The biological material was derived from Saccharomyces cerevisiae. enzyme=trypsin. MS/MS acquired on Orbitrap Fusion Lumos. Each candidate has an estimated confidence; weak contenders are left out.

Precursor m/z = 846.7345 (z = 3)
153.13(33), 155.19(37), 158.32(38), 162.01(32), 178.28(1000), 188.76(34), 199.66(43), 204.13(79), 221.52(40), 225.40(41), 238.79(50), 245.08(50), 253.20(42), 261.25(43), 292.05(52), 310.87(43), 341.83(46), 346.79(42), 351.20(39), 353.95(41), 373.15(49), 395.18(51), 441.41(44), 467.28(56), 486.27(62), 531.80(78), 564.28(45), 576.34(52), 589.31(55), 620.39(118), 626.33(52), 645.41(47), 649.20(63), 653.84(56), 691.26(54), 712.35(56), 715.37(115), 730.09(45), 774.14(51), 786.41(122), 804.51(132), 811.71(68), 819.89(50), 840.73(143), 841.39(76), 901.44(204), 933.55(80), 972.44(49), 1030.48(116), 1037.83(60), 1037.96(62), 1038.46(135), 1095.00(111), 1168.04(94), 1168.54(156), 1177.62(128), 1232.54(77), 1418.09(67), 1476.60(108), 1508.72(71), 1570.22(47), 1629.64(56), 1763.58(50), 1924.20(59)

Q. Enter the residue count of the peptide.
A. 23 amino acid residues.

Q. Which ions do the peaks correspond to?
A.
901.44,b9
1168.54,b21^2+i
840.73,p-H2O^3
1038.46,b19^2+i
804.51,y7
1177.62,y10
786.41,b8
620.39,y5
1030.48,b10
715.37,b7
1476.60,b14
1168.04,b21^2
933.55,y8
204.13,y2
531.80,y9^2
1232.54,b12
1508.72,y13
1037.96,b19^2
486.27,b4
467.28,y8^2
653.84,y11^2
589.31,y10^2
626.33,b6-H2O
351.20,y3

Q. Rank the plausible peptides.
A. RSLEASAADESDEDEEAIRLFGK [99%]

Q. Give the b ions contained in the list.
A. b4, b7, b8, b9, b10, b12, b14, b19 and b21.

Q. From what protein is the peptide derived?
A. Topoisomerase 1-associated factor 1 (TOF1, P53840), residues 1203 to 1225.

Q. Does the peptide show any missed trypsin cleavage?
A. 2 altogether: after R1 and R19.